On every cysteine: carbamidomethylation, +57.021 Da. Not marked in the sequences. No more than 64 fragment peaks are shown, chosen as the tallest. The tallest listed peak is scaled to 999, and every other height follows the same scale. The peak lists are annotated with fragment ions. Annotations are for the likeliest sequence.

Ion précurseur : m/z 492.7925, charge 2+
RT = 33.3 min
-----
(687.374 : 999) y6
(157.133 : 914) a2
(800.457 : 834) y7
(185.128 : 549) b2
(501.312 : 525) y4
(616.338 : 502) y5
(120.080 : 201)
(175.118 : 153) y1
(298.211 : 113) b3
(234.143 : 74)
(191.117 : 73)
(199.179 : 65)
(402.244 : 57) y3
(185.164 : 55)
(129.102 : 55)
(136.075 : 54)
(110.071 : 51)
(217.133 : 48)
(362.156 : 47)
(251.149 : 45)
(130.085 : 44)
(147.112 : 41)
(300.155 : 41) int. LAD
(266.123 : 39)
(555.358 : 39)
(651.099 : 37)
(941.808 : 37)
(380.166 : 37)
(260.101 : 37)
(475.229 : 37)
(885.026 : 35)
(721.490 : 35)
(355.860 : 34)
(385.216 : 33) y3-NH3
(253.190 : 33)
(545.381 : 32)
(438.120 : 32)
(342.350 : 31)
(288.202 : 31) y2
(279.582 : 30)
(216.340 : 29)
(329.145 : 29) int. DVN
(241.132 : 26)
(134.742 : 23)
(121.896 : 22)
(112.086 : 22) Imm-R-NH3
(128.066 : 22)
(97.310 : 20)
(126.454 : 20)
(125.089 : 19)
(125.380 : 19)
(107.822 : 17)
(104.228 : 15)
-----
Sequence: ALLADVNLR (prob. 99%)
Elemental formula: C43H77N13O13 | Calculated mass: 983.5764 Da | Precursor error: -6.0 ppm | Bond coverage: 7 of 8 | Protein: DNA gyrase subunit A (gyrA, A5FGR8) | Species: Flavobacterium johnsoniae | Stretches of unproven order: A1-L2

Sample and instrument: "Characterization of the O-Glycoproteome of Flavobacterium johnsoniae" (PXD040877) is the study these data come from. The material is from Flavobacterium johnsoniae UW101. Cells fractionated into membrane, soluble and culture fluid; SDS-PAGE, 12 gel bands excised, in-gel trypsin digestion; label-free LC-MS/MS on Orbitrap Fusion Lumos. Experimental condition: strain: UW101; material: soluble fraction; extract: SDS-PAGE gel bands, trypsin digest. Peptides were generated by digestion with trypsin. Instrument used: Orbitrap Fusion Lumos.